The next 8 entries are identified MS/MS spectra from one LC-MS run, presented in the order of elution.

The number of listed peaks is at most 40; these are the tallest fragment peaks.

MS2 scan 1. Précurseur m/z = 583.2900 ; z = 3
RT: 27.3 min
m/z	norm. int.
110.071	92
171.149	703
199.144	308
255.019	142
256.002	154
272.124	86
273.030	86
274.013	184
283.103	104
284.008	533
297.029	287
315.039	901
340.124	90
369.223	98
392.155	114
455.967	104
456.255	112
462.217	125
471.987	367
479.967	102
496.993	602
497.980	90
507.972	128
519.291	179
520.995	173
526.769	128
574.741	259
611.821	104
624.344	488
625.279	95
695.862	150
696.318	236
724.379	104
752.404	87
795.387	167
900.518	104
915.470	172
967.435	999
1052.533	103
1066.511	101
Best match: EGNGPAAVHYQPASPPR, probability 99%
Molecular formula: C76H114N24O24 | Backbone bonds with an ion: 9 of 16 | Protein: Protein N-terminal glutamine amidohydrolase (NTAQ1, Q96HA8) | Taxon: Homo sapiens
Peak annotations:
* 369.223 = y3
* 456.255 = y4
* 624.344 = y6
* 752.404 = y7
* 915.470 = y8
* 1052.533 = y9
* 526.769 = y9^2
* 611.821 = y11^2
* 695.862 = y13^2
* 724.379 = y14^2
* 696.318 = b8
* 283.103 = b3-18
* 340.124 = b4-18
* 110.071 = H immonium

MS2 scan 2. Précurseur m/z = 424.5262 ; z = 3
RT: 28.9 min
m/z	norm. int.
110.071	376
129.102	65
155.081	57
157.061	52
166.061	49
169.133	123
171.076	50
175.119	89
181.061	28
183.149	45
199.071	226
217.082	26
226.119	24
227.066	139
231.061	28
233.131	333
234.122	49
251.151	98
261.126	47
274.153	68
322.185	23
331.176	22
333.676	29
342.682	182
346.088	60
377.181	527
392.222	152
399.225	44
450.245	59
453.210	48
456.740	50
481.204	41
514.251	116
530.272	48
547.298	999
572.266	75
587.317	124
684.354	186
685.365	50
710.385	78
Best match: [+42.0106]-SDDDIHPQFR, probability 99%
Molecular formula: C54H78N16O20 | Backbone bonds with an ion: 8 of 9 | Protein: Protein N-terminal glutamine amidohydrolase (NTAQ1, Q96HA8) | Taxon: Homo sapiens
Peak annotations:
* 175.119 = y1
* 322.185 = y2
* 450.245 = y3
* 547.298 = y4
* 274.153 = y4^2
* 684.354 = y5
* 342.682 = y5^2
* 399.225 = y6^2
* 456.740 = y7^2
* 514.251 = y8^2
* 530.272 = y4-17
* 227.066 = b2-18
* 217.082 = a2
* 226.119 = internal PQ
* 231.061 = internal DD
* 251.151 = internal IH
* 346.088 = internal DDD
* 481.204 = internal DDIH
* 110.071 = H immonium

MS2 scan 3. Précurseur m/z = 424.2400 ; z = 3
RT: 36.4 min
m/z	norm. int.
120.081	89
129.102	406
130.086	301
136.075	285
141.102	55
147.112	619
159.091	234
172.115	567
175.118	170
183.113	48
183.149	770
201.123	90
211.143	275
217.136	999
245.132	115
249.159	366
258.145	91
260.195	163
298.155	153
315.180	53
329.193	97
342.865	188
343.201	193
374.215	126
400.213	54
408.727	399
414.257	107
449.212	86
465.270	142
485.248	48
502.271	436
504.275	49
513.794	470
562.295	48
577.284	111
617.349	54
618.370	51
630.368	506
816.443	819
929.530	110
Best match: MIPIWKQQAR, probability 99%
Molecular formula: C58H95N17O13S | Backbone bonds with an ion: 7 of 9 | Protein: Protein N-terminal glutamine amidohydrolase (NTAQ1, Q96HA8) | Taxon: Homo sapiens
Peak annotations:
* 175.118 = y1
* 374.215 = y3
* 502.271 = y4
* 630.368 = y5
* 816.443 = y6
* 408.727 = y6^2
* 929.530 = y7
* 465.270 = y7^2
* 513.794 = y8^2
* 342.865 = y8^3
* 245.132 = b2
* 485.248 = y4-17
* 400.213 = y6-17^2
* 504.275 = b8-18^2
* 217.136 = a2
* 183.149 = internal IP-28
* 211.143 = internal IP
* 315.180 = internal WK
* 159.091 = W immonium
* 343.201 = y8^3 iso1

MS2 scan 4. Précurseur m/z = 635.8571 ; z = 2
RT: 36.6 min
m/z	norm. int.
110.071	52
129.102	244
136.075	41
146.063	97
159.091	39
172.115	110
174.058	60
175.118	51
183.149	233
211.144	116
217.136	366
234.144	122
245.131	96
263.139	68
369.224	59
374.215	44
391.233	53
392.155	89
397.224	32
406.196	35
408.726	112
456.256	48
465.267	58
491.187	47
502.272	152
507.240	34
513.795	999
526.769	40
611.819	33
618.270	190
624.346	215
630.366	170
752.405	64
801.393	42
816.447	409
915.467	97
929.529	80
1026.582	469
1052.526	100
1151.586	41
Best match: MIPIWKQQAR, probability 99%
Molecular formula: C58H95N17O13S | Backbone bonds with an ion: 7 of 9 | Protein: Protein N-terminal glutamine amidohydrolase (NTAQ1, Q96HA8) | Taxon: Homo sapiens
Peak annotations:
* 175.118 = y1
* 374.215 = y3
* 502.272 = y4
* 630.366 = y5
* 816.447 = y6
* 408.726 = y6^2
* 929.529 = y7
* 465.267 = y7^2
* 1026.582 = y8
* 513.795 = y8^2
* 245.131 = b2
* 217.136 = a2
* 183.149 = internal IP-28
* 211.144 = internal IP
* 397.224 = internal PIW
* 456.256 = internal KQQA
* 159.091 = W immonium

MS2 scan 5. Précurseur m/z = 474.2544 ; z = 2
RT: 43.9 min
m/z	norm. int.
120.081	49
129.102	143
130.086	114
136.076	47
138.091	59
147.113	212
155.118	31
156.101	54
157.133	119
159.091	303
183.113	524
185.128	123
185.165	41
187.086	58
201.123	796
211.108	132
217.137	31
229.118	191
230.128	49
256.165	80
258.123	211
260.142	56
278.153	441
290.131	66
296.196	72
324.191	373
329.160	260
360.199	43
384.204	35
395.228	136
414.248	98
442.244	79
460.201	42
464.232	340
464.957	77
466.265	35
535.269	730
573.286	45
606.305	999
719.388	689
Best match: Q[+0.9840]VLAAWMK, probability 99%
Molecular formula: C44H70N10O11S | Backbone bonds with an ion: 6 of 7 | Protein: 5'-nucleotidase domain-containing protein 2 (NT5DC2, Q9H857) | Taxon: Homo sapiens
Peak annotations:
* 147.113 = y1
* 278.153 = y2
* 464.232 = y3
* 535.269 = y4
* 606.305 = y5
* 719.388 = y6
* 360.199 = y6^2
* 229.118 = b2
* 129.102 = y1-18
* 130.086 = y1-17
* 260.142 = y2-18
* 211.108 = b2-18
* 324.191 = b3-18
* 395.228 = b4-18
* 466.265 = b5-18
* 201.123 = a2
* 157.133 = internal LA-28
* 185.128 = internal LA
* 230.128 = internal AW-28
* 256.165 = internal LAA
* 258.123 = internal AW
* 329.160 = internal AAW
* 442.244 = internal LAAW
* 460.201 = internal AAWM
* 159.091 = W immonium

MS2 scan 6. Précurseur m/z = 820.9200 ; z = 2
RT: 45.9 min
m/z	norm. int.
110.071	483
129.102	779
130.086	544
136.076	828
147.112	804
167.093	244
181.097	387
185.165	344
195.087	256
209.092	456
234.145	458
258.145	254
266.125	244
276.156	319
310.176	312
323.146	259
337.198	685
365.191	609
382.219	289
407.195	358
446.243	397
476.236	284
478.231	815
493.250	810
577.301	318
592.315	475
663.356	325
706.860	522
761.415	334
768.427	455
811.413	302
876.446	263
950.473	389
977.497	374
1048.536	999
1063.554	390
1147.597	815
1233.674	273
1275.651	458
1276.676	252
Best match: GLGHQVATDALVAMEK picked at isotope +1, probability 90%
Molecular formula: C70H118N20O23S | Backbone bonds with an ion: 13 of 15 | Protein: RNA-splicing ligase RtcB homolog (RTCB, Q9Y3I0) | Taxon: Homo sapiens
Peak annotations:
* 147.112 = y1
* 276.156 = y2
* 407.195 = y3
* 478.231 = y4
* 577.301 = y5
* 761.415 = y7
* 876.446 = y8
* 977.497 = y9
* 1048.536 = y10
* 1147.597 = y11
* 1275.651 = y12
* 706.860 = y13^2
* 365.191 = b4
* 493.250 = b5
* 592.315 = b6
* 663.356 = b7
* 950.473 = b10
* 1063.554 = b11
* 1233.674 = b13
* 129.102 = y1-18
* 130.086 = y1-17
* 258.145 = y2-18
* 337.198 = a4
* 811.413 = p-18^2
* 167.093 = internal GH-28
* 195.087 = internal GH
* 266.125 = internal HQ
* 323.146 = internal GHQ
* 110.071 = H immonium

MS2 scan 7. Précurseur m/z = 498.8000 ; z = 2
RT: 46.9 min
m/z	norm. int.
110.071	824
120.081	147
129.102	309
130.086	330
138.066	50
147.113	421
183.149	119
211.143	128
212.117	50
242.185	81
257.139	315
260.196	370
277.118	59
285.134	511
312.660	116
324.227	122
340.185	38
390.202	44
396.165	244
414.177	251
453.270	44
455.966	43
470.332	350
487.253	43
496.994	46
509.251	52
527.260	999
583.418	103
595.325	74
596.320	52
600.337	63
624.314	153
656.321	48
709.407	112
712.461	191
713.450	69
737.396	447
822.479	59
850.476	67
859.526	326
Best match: HFELPILK, probability 90%
Molecular formula: C49H77N11O11 | Backbone bonds with an ion: 7 of 7 | Protein: DNA repair and recombination protein RAD54-like (RAD54L, Q92698) | Taxon: Homo sapiens
Peak annotations:
* 147.113 = y1
* 260.196 = y2
* 470.332 = y4
* 583.418 = y5
* 712.461 = y6
* 859.526 = y7
* 285.134 = b2
* 414.177 = b3
* 527.260 = b4
* 624.314 = b5
* 312.660 = b5^2
* 737.396 = b6
* 850.476 = b7
* 129.102 = y1-18
* 130.086 = y1-17
* 242.185 = y2-18
* 396.165 = b3-18
* 509.251 = b4-18
* 257.139 = a2
* 596.320 = a5
* 709.407 = a6
* 183.149 = internal LP-28
* 211.143 = internal LP
* 277.118 = internal FE
* 324.227 = internal LPI
* 340.185 = internal ELP
* 390.202 = internal FEL
* 453.270 = internal ELPI
* 487.253 = internal FELP
* 110.071 = H immonium
* 120.081 = F immonium

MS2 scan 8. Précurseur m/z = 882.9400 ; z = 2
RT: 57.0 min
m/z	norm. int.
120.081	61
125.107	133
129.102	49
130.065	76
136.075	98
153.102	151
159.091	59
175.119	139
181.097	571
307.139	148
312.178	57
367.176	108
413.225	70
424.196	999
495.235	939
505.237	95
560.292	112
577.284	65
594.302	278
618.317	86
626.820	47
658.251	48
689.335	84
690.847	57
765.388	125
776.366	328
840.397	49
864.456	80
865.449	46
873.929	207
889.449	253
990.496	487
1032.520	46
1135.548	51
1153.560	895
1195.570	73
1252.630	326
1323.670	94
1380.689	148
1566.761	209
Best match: [+42.0106]-VGWGAVYTLSEFTHR, probability 99%
Molecular formula: C82H117N21O23 | Backbone bonds with an ion: 13 of 14 | Protein: Protein N-terminal glutamine amidohydrolase (NTAQ1, Q96HA8) | Taxon: Homo sapiens
Peak annotations:
* 175.119 = y1
* 312.178 = y2
* 413.225 = y3
* 560.292 = y4
* 689.335 = y5
* 776.366 = y6
* 889.449 = y7
* 990.496 = y8
* 1153.560 = y9
* 577.284 = y9^2
* 1252.630 = y10
* 626.820 = y10^2
* 1323.670 = y11
* 1380.689 = y12
* 690.847 = y12^2
* 1566.761 = y13
* 1135.548 = y9-18
* 181.097 = b2-18
* 367.176 = b3-18
* 424.196 = b4-18
* 495.235 = b5-18
* 594.302 = b6-18
* 873.929 = p-18^2
* 120.081 = F immonium
* 136.075 = Y immonium
* 159.091 = W immonium

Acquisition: Sample from Homo sapiens. Protease used: trypsin. Fragment ions were generated by HCD.